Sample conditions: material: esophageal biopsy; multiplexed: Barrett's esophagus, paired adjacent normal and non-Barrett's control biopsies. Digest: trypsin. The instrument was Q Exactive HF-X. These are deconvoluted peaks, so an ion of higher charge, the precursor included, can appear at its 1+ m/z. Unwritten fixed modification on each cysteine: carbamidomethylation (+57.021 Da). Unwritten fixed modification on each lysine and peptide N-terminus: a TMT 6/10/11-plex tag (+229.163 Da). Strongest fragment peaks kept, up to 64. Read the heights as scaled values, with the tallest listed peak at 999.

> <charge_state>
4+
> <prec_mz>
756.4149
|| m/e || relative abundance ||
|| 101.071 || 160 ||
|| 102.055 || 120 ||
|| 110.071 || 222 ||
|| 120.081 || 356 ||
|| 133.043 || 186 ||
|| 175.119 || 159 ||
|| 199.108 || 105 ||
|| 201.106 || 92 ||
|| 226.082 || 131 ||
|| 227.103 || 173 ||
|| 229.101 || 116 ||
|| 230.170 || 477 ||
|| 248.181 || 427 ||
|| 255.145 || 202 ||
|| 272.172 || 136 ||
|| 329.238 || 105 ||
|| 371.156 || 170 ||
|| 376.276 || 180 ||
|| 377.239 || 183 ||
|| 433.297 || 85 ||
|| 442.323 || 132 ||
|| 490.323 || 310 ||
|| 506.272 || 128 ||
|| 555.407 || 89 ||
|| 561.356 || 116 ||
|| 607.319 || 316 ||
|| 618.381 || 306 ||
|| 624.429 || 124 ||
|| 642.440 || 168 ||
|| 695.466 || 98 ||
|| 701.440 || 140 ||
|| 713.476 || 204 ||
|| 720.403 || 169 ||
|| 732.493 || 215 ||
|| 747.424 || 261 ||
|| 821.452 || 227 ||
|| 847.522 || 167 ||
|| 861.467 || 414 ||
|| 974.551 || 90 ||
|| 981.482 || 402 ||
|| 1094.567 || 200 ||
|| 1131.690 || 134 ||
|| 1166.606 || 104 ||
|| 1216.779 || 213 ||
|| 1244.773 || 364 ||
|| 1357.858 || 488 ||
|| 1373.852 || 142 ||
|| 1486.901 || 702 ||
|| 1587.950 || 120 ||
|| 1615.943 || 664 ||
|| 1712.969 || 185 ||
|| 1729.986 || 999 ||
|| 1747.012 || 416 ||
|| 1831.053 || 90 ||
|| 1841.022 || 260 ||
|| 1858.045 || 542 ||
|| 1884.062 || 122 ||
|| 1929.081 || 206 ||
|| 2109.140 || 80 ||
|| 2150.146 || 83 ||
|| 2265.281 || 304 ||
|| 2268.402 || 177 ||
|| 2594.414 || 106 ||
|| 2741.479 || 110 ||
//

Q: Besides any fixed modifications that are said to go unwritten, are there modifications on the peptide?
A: No, none to report.

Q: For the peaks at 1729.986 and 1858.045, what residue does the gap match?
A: A difference of 128.059 is observed; it matches glutamine (Q), residue mass 128.059.

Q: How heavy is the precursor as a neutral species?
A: Multiplying (m/z − 1.00728) by 4 gives a neutral mass of 3021.630 Da.

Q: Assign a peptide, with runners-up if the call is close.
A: RKEATSILEENQALCTITSFPR (prob. 0.99)

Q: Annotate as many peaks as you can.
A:
- 101.071: immonium Q
- 102.055: immonium E
- 120.081: immonium F
- 133.043: immonium C(cam)
- 175.119: y1
- 230.170: whole tag
- 255.145: y2-NH3
- 272.172: y2
- 506.272: y4
- 607.319: y5
- 720.403: y6
- 821.452: y7
- 981.482: y8
- 1094.567: y9
- 1131.690: b6
- 1216.779: a7
- 1244.773: b7
- 1357.858: b8
- 1486.901: b9
- 1587.950: a10
- 1615.943: b10
- 1712.969: b11-NH3
- 1729.986: b11
- 1841.022: b12-NH3
- 1858.045: b12
- 1929.081: b13

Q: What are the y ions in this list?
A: y1, y2, y4, y5, y6, y7, y8 and y9.

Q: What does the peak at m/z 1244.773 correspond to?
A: The peak at m/z 1244.773 comes from b7, that is, the first 7 residues (RKEATSI), charge 1+.

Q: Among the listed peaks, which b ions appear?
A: b6, b7, b8, b9, b10, b11, b12 and b13.

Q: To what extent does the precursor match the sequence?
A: Taking 756.4154 as the calculated m/z, the error equals -0.6 ppm.